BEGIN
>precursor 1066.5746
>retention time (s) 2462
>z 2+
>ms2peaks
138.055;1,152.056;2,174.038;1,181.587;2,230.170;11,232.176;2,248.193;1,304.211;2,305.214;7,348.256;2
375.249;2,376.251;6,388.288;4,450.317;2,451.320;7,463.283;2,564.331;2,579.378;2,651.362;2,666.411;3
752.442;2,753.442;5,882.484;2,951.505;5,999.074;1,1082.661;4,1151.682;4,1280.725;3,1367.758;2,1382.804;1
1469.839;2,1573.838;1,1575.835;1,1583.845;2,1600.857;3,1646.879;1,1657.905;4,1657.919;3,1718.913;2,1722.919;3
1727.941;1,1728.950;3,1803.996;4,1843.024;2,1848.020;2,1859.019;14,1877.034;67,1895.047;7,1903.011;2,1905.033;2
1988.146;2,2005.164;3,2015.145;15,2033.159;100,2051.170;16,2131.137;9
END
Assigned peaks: y1+ at 451.320, y2+ at 579.378, y3+ at 666.411, y4+ at 753.442, y5+ at 882.484, b1+ at 376.251, b2+ at 463.283, b3+ at 564.331, b4+ at 651.362, y6-H3PO4+ at 951.505, b10-H3PO4+ at 1583.845, a1+ at 348.256, cleaved tag at 305.214
Possible peptides: {"(+304.21)-ASTSK(+304.21)S(+79.97)ESSQK(+304.21)": "90%"}
Precursor mass error: +0.1 ppm
Share of listed intensity explained: 13%
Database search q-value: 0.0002
Source protein: Small ribosomal subunit protein eS6 (Rps6, P62754)
Protein positions: 239-249
Taxon: Mus musculus

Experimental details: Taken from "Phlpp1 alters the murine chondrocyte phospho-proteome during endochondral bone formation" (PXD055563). The biological source of the sample is Mus musculus. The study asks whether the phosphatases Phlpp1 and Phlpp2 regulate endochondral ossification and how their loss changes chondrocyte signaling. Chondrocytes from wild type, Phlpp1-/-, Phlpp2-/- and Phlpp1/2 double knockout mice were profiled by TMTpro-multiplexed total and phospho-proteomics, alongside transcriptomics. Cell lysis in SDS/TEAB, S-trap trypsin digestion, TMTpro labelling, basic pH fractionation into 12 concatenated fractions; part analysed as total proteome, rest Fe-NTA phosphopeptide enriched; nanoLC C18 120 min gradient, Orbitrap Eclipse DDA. Conditions of this sample: material: chondrocytes; extract: phosphopeptide enriched (Fe-NTA); fraction: 03. Proteolysis: trypsin.